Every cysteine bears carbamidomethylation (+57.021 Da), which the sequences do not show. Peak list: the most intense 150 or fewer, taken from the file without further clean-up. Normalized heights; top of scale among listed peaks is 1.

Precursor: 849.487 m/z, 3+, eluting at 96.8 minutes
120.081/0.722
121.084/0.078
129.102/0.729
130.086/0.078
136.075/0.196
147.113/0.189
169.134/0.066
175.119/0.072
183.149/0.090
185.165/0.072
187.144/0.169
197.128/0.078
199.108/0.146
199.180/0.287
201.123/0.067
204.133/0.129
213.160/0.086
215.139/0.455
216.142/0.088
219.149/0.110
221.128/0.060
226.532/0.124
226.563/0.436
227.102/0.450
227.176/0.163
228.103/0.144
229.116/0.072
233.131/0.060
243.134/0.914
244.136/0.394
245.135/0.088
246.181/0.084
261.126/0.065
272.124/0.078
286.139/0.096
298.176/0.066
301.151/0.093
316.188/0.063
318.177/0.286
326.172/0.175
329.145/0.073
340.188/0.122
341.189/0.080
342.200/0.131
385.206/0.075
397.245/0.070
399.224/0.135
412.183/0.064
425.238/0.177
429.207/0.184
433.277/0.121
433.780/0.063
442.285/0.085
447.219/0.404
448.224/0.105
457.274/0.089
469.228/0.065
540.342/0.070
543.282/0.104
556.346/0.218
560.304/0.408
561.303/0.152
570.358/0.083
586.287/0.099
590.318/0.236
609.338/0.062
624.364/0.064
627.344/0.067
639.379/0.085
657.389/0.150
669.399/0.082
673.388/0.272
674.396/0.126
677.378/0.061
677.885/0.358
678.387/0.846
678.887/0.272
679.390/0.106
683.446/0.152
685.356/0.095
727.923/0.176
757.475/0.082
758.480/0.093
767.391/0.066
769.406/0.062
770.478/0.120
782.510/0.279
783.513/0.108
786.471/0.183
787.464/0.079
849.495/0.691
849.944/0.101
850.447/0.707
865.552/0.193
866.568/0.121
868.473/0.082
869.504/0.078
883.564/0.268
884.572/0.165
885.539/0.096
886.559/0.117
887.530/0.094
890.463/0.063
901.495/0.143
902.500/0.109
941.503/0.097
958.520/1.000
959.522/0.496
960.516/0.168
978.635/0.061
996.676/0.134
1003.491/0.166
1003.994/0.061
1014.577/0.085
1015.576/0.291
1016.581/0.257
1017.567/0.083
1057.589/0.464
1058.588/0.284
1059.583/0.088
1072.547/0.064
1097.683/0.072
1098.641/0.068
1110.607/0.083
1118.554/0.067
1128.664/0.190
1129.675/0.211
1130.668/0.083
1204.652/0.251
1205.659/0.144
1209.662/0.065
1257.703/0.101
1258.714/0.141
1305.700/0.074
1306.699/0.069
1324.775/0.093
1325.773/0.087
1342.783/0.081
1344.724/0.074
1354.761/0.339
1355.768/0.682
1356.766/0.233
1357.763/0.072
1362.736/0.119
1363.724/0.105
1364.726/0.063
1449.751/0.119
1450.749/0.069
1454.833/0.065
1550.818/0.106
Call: LIKGGTLVTITSGTFVGDLLIENGK
Match confidence: 75%
Competing matches: LIKGGTLVTITSGTFVGDILIENGK, 25%
Peak labels (top candidate): 120.08 [Imm-F], 121.08 [Imm-F isotope], 129.10 [y1-H2O], 130.09 [y1-NH3], 147.11 [y1], 169.13 [b3-H2O++], 199.18 [a2], 204.13 [y2], 227.18 [b2], 272.12 [internal-VGD], 286.14 [internal-GDL], 298.18 [internal-TIT-H2O], 301.15 [y3-NH3], 316.19 [internal-TIT], 318.18 [y3], 342.20 [internal-DLL], 385.21 [internal-VGDL], 399.22 [internal-GDLL], 429.21 [y4-H2O], 433.28 [b9-H2O++], 433.78 [b9-H2O++ isotope], 442.29 [b9++], 447.22 [y4], 448.22 [y4 isotope], 540.34 [b11-H2O++], 543.28 [y5-NH3], 560.30 [y5], 561.30 [y5 isotope], 570.36 [b6], 673.39 [y6], 674.40 [y6 isotope], 683.45 [b7], 767.39 [y15-NH3++], 782.51 [b8], 783.51 [b8 isotope], 786.47 [y7], 865.55 [b9-H2O], 883.56 [b9], 884.57 [b9 isotope], 901.50 [y8], 902.50 [y8 isotope], 941.50 [y9-NH3], 958.52 [y9], 959.52 [y9 isotope], 978.64 [b10-H2O], 1057.59 [y10], 1058.59 [y10 isotope], 1059.58 [y10 2nd isotope], 1097.68 [b11], 1204.65 [y11], 1205.66 [y11 isotope], 1305.70 [y12], 1306.70 [y12 isotope], 1324.78 [b14-H2O], 1325.77 [b14-H2O isotope], 1342.78 [b14], 1344.72 [y13-H2O], 1362.74 [y13], 1449.75 [y14], 1450.75 [y14 isotope], 1550.82 [y15]

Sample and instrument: This one is from Fervidobacterium pennivorans DSM 9078. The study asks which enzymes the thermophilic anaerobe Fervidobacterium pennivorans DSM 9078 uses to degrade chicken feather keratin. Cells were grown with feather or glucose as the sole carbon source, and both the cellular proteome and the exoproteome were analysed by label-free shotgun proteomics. Recorded for this sample: strain: DSM 9078; genome: CP003260. Protease used: trypsin. Measurements were performed with Orbitrap Exploris 480 as the instrument.